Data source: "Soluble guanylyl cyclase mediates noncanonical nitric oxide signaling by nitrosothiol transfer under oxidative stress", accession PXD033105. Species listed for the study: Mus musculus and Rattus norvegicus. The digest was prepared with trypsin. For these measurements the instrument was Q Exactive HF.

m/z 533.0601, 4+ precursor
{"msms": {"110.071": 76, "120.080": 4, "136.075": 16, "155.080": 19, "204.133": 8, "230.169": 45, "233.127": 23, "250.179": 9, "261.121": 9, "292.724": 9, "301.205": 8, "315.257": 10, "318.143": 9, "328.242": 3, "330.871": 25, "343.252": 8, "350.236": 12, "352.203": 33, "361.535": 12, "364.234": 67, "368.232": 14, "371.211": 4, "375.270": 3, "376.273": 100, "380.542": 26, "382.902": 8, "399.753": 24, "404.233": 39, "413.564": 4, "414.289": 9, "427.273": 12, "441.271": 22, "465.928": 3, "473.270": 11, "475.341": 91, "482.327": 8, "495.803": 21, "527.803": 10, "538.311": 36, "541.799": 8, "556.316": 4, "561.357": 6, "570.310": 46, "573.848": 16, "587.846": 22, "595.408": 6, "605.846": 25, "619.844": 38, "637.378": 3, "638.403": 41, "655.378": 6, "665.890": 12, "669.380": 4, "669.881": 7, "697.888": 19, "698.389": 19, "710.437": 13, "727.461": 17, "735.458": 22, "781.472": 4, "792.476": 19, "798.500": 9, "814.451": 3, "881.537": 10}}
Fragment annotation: 376.273 -> y1 +K[TMT6plex], 475.341 -> y2 +V, 638.403 -> y3 +Y, 735.458 -> y4 +P, 368.232 -> y4²⁺, 792.476 -> y5 +G, 343.252 -> b1 +[TMT6plex]-I, 250.179 -> b2²⁺ +R, 727.461 -> b4 +ID, 364.234 -> b4²⁺, 798.500 -> b5 +A, 399.753 -> b5²⁺, 473.270 -> b6²⁺ +M[Oxidation], 541.799 -> b7²⁺ +H, 361.535 -> b7³⁺, 570.310 -> b8²⁺ +G, 380.542 -> b8³⁺, 619.844 -> b9²⁺ +V, 413.564 -> b9³⁺, 669.380 -> b10²⁺ +V, 697.888 -> b11²⁺ +G, 482.327 -> b2-NH3, 595.408 -> b3-NH3, 710.437 -> b4-NH3, 781.472 -> b5-NH3, 881.537 -> b6-CH4SO, 315.257 -> a1, 155.080 -> GP internal, 233.127 -> PY-CO internal, 261.121 -> PY internal, 318.143 -> GPY internal, 110.071 -> immonium H, 136.075 -> immonium Y, 230.169 -> tag ion, 698.389 -> b11²⁺ isotope
Putative peptide: [TMT6plex]-IRIDAM[Oxidation]HGVVGPYVK[TMT6plex]
Match probability: 99%
Alternative assignments: nothing close
Matched intensity: 69%
Bonds covered: 13 of 14
Neutral mass: 2128.211 Da